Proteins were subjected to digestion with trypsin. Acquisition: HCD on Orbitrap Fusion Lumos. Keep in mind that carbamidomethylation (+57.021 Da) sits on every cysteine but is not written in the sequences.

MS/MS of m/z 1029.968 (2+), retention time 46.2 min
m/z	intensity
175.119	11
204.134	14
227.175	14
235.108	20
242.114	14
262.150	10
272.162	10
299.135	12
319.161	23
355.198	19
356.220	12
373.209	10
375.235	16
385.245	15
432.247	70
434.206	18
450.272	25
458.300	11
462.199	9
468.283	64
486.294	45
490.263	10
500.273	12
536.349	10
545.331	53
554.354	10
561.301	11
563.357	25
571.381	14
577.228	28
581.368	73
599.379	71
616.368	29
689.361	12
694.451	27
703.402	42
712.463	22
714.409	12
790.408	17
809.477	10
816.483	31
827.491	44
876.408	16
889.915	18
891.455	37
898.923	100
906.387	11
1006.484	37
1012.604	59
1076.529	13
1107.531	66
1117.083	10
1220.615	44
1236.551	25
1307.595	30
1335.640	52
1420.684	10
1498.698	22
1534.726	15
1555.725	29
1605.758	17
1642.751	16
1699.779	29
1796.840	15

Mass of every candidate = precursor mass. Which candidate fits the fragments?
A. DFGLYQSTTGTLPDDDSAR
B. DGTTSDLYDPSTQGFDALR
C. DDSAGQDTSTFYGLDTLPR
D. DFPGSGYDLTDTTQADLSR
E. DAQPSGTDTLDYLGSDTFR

Candidate D: DFPGSGYDLTDTTQADLSR.

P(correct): 99%
Matched peaks:
y1 175.12
y2 262.15
y3 375.24
y4 490.26
y5 561.30
y6 689.36
y7 790.41
y8 891.46
y9 1006.48
y10 1107.53
y11 1220.62
y12 1335.64
y13 1498.70
y14 1555.73
y15 1642.75
y16 1699.78
y17 1796.84
y17^2 898.92
y17-18^2 889.92
a2 235.11
int. PGS 242.11
int. PGSG 299.14
int. PGSGY 462.20
int. PGSGYD 577.23